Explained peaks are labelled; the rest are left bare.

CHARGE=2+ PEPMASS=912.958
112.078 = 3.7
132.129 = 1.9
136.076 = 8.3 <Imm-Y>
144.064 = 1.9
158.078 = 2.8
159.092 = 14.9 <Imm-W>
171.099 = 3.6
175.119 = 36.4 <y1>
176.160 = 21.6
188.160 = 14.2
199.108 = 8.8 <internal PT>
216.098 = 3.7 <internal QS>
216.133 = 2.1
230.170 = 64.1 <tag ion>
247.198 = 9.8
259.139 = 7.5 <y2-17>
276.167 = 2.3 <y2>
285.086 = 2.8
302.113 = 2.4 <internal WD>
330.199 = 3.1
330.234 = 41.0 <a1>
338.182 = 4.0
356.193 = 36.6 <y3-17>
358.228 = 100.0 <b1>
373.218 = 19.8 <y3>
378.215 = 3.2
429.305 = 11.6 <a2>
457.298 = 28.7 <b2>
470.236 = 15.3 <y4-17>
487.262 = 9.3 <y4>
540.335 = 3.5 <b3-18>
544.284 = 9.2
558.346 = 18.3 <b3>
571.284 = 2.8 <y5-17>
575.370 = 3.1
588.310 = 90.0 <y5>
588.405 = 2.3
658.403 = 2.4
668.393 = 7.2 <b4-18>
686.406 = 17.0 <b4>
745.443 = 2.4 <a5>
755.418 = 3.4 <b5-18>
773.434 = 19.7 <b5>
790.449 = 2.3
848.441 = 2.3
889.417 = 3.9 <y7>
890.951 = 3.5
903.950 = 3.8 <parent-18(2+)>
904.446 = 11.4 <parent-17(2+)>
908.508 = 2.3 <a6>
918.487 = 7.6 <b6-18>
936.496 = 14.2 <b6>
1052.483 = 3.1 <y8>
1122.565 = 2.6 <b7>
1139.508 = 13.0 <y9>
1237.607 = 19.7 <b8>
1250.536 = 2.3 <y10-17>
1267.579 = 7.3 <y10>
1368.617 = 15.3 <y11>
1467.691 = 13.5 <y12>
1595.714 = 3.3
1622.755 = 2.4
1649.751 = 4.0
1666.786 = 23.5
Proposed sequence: [+229.1629]-QVTQSYWDTNPTR (prob. 99%)
PTMs: a TMT 6/10/11-plex tag on the N-terminus | Explained intensity: 84% | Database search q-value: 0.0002 | Protein: Thrombospondin-1 (THBS1, P07996) | Protein positions: 1042-1054 | Observed mass: 1823.901 Da

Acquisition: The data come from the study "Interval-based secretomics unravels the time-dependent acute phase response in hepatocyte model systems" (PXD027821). Organism(s): Homo sapiens. The sample: material: secretome (cell culture supernatant). Digested with trypsin. Instrument of acquisition: Q Exactive.